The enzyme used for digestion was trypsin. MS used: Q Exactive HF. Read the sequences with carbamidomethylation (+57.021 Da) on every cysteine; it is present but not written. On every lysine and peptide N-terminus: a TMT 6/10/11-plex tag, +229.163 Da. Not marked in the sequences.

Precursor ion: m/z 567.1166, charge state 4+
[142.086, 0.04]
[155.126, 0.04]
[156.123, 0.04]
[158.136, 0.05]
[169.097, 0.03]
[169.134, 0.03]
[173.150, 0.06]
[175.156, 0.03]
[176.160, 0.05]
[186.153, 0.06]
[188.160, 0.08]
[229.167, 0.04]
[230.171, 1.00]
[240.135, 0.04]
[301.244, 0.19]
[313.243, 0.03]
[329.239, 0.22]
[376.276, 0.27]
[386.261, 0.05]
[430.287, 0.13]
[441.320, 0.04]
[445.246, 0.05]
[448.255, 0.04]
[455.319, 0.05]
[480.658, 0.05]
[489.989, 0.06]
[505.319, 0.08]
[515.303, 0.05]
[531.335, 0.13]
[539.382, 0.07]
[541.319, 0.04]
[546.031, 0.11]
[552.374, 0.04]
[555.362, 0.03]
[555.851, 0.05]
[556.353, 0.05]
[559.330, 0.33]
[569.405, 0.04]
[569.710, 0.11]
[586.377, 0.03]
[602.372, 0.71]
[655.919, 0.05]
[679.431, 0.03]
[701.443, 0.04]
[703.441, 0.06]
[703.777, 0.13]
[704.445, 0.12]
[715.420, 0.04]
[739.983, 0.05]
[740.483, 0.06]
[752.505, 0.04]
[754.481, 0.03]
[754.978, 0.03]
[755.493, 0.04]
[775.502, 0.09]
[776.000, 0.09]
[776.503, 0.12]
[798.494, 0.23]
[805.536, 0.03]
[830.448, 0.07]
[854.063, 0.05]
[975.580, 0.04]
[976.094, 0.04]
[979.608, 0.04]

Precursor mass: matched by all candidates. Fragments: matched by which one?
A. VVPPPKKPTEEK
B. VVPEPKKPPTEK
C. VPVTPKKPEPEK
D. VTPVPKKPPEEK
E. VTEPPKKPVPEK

VTEPPKKPVPEK (E). Compare the matched b and y ions: 3 for A, 3 for B, 5 for C, 4 for D and 14 for E.

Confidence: 0.99
Marked peaks: {"whole tag": 230.171, "a1+": 301.244, "b1+": 329.239, "y1+": 376.276, "b2+": 430.287, "int PK": 455.319, "b7+++": 489.989, "y2+": 505.319, "a3+": 531.335, "b3-H2O+": 541.319, "int PPK": 552.374, "b9+++": 555.362, "b6++": 555.851, "b6++ isotope": 556.353, "b3+": 559.330, "y9+++": 569.710, "y3+": 602.372, "y4+": 701.443, "y5+": 798.494, "y8++": 805.536, "y9++": 854.063}